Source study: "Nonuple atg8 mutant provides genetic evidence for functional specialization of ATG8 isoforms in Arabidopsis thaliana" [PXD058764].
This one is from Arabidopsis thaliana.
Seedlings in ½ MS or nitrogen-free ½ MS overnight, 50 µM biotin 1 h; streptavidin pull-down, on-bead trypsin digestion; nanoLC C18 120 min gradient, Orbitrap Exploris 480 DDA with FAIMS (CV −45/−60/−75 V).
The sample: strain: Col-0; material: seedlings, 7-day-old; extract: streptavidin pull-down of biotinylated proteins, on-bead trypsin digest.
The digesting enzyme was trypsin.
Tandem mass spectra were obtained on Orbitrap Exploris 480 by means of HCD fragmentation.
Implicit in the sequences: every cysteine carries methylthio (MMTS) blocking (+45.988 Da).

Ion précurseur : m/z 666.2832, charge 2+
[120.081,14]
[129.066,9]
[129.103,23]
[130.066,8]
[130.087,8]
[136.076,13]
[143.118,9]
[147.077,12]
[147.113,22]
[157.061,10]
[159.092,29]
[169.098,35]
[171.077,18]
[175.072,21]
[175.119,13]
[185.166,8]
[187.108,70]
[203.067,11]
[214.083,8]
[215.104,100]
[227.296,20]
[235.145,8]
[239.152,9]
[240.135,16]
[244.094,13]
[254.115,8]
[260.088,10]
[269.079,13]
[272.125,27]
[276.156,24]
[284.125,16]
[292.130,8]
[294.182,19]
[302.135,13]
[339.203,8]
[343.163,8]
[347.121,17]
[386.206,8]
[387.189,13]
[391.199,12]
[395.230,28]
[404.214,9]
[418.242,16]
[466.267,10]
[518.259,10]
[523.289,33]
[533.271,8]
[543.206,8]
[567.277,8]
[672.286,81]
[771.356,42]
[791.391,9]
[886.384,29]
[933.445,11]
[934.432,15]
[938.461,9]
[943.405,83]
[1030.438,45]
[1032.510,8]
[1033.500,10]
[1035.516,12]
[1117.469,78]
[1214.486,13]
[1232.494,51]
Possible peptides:
- VDSSGDVCGATFK (high, 99%)
Monoisotopic mass: 1330.5533 Da
Intensity explained: 68%
Bond coverage: 12 of 12
Observed mass: 1330.552 Da
Explained peaks:
120.081  imm(F)
129.066  int(GA)
129.103  y1-H2O
130.087  y1-NH3
147.077  int(SS-CO)
147.113  y1
157.061  int(SS-H2O)
175.072  int(SS)
187.108  a2
203.067  int(DS)
215.104  b2
260.088  int(SGD)
272.125  int(GDV)
284.125  b3-H2O
294.182  y2
302.135  b3
347.121  int(DSSG)
395.230  y3
466.267  y4
523.289  y5
543.206  b6-H2O
672.286  y6
771.356  y7
886.384  y8
943.405  y9
1030.438  y10
1117.469  y11
1214.486  y12-H2O
1232.494  y12